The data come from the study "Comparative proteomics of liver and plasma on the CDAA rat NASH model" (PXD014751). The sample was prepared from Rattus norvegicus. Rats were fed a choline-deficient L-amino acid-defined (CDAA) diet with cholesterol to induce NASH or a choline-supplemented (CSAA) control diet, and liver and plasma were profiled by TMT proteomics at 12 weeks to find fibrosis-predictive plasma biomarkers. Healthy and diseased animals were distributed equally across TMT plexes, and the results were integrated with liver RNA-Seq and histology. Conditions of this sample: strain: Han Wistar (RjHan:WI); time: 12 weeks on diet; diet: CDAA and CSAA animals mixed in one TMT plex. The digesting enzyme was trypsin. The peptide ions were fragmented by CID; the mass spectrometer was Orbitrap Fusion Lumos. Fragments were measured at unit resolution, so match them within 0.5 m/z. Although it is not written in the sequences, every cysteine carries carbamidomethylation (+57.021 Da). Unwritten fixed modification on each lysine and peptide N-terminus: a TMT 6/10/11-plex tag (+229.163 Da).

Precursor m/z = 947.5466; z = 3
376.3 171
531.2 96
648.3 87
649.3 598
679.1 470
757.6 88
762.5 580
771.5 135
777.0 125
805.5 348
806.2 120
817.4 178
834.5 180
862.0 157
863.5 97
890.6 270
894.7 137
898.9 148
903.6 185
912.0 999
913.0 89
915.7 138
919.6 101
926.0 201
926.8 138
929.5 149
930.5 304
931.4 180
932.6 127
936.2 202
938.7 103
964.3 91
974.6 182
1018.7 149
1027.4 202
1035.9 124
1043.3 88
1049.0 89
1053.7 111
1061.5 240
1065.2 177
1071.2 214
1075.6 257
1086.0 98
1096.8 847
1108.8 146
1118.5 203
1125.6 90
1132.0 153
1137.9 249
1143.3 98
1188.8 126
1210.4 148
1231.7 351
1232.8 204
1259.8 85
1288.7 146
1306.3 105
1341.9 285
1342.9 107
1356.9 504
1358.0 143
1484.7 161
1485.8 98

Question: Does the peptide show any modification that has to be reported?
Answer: No, none to report.

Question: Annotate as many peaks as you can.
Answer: 376.3 y1 +K; 974.6 y5; 1075.6 y6 +T; 1188.8 y7 +I; 1259.8 y8 +A; 1356.9 y9 +P; 679.1 y9++; 777.0 y11++ +PV; 805.5 y12++ +G; 862.0 y13++ +I; 890.6 y14++ +G; 1096.8 y18++; 649.3 b4; 817.4 b6 +PA; 930.5 b7 +I; 1061.5 b8 +M; 1118.5 b9 +G; 1231.7 b10 +I; 1288.7 b11 +G; 1484.7 b13 +PV; 931.4 b7 isotope; 1232.8 b10 isotope; 1358.0 y9 isotope; 1485.8 b13 isotope

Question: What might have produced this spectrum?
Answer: SGCDPAIMGIGPVPAITGALKK (99%)

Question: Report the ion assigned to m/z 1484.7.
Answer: The annotation at m/z 1484.7 is b13, which stands for the first 13 residues (SGCDPAIMGIGPV), charge 1+.

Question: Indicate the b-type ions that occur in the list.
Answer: b4, b6, b7, b8, b9, b10, b11 and b13.

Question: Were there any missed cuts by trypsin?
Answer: It contains 1, located after K21.

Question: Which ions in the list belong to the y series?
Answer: y1, y5, y6, y7, y8, y9, y11, y12, y13, y14 and y18.